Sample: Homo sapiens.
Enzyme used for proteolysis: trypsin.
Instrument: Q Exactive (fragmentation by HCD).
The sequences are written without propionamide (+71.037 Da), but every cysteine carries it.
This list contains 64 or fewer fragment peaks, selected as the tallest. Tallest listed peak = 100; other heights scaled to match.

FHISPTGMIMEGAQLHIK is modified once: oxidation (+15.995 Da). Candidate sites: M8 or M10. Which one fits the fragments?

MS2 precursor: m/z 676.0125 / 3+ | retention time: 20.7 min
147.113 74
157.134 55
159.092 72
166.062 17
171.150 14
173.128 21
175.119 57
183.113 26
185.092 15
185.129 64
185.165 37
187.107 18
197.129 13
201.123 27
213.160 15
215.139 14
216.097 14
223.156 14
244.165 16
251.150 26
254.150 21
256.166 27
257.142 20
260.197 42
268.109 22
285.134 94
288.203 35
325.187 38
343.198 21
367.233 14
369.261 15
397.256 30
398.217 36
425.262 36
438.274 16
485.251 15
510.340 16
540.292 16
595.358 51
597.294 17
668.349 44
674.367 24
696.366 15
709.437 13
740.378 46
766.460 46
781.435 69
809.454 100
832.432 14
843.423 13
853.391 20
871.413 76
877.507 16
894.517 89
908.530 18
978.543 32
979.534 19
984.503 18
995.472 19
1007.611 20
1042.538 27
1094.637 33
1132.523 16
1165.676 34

Site assignment: M10 (FHISPTGMIM(+15.99)EGAQLHIK). M10 accounts for b8 at 871.413, b9 at 984.503 and y9 at 1042.538, which M8 cannot do.

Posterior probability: 99%
Peak labels: 147.11 (y1), 257.14 (a2), 260.20 (y2), 285.13 (b2), 397.26 (y3), 398.22 (b3), 485.25 (b4), 510.34 (y4), 709.44 (y6), 740.38 (b7), 766.46 (y7), 843.42 (a8), 871.41 (b8), 978.54 (y9-CH4SO), 984.50 (b9), 1042.54 (y9)
Apparently also in the isolation window: ALASILLQDHIR [z=2] - 175.12 (y1), 185.13 (b2), 256.17 (b3), 288.20 (y2), 343.20 (b4), 425.26 (y3), 540.29 (y4), 668.35 (y5), 781.44 (y6), 894.52 (y7), 1094.64 (y9), 1165.68 (y10)